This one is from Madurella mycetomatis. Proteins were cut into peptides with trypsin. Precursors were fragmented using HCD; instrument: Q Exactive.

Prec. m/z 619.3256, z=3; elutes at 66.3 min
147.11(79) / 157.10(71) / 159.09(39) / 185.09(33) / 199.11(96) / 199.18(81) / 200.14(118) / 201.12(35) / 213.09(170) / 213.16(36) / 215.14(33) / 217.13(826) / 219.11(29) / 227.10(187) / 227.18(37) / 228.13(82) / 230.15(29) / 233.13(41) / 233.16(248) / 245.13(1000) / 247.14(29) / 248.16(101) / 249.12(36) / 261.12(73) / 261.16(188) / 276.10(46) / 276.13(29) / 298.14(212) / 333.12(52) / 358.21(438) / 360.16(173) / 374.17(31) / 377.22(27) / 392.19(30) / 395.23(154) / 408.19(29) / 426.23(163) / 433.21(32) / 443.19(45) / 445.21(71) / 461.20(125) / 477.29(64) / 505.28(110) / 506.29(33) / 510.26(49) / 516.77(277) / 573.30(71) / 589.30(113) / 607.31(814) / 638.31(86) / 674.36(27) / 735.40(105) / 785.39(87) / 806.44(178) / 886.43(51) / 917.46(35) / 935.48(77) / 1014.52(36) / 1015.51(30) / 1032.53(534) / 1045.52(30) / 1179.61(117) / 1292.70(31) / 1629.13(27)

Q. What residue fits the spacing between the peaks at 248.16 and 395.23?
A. gap=147.07; residue=phenylalanine (F); residue mass=147.07

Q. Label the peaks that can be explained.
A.
y1 147.11
y2 248.16
y3 395.23
y4 510.26
y5 607.31
y6 735.40
y7 806.44
y8 935.48
y9 1032.53
y9++ 516.77
y10 1179.61
y11 1292.70
b2 157.10
y2-H2O 230.15
y3-H2O 377.22
y5-H2O 589.30
y8-H2O 917.46
y9-H2O 1014.52
y9-NH3 1015.51
int. PEA 298.14
int. PFL 358.21
int. PDF 360.16
int. FPE 374.17
int. PEAK 426.23
int. FPEA 445.21
int. PDFT 461.20
int. PFLF 505.28
int. PEAKPD 638.31

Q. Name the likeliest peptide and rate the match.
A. GVYPFLFPEAKPDFTK (99%)